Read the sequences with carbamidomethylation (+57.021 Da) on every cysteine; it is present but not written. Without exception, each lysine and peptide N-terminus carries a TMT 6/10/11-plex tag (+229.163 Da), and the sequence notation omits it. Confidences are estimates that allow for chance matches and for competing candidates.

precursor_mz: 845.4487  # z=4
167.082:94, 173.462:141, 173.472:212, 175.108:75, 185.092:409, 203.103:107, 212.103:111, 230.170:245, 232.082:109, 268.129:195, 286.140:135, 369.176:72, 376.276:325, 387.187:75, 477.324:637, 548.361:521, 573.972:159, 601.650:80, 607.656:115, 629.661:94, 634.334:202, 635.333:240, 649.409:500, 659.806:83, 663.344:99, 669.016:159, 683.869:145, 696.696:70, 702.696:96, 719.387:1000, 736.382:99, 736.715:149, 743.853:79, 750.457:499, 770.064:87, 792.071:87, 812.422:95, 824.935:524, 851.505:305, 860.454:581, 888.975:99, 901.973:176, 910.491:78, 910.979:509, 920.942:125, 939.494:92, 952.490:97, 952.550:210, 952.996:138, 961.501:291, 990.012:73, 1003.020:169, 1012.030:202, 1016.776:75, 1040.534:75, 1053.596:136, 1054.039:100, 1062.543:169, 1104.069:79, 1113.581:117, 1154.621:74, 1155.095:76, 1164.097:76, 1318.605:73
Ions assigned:
* 376.276 = y1 +K
* 477.324 = y2 +T
* 548.361 = y3 +A
* 649.409 = y4 +T
* 750.457 = y5 +T
* 851.505 = y6 +T
* 952.550 = y7 +T
* 1053.596 = y8 +T
* 634.334 = b9++
* 683.869 = b10++ +V
* 719.387 = b11++ +A
* 824.935 = b13++ +PN
* 860.454 = b14++ +A
* 910.979 = b15++ +T
* 961.501 = b16++ +T
* 1012.030 = b17++ +T
* 1062.543 = b18++ +T
* 910.491 = b6-NH3
* 901.973 = b15-H2O++
* 952.490 = b16-H2O++
* 952.996 = b16-NH3++
* 1003.020 = b17-H2O++
* 1054.039 = b18-NH3++
* 1104.069 = b19-H2O++
* 167.082 = internal SP-H2O
* 175.108 = internal TT-CO
* 185.092 = internal SP
* 203.103 = internal TT
* 212.103 = internal PN
* 268.129 = internal SPT-H2O
* 286.140 = internal SPT
* 230.170 = tag ion
Best candidate: QSPTQRPQDVAPNATTTTTTTTTTTATK
Probability: 0.99
Calculated mass: 3377.7680 Da | Error: -0.7 ppm | Share of listed intensity explained: 73% | From protein: Uncharacterized protein (CTHT_0053480, G0SDY8) | Protein positions: 465-492 | Protein's organism: Chaetomium thermophilum | Observed mass: 3377.766 Da | Order taken from the database: Q1-D9, P12-N13

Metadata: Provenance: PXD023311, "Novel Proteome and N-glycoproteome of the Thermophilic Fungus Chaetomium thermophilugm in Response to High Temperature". The origin of the sample is Thermochaetoides thermophila. The proteins had been digested by trypsin. Tandem mass spectra were obtained on Q Exactive Plus by means of HCD fragmentation.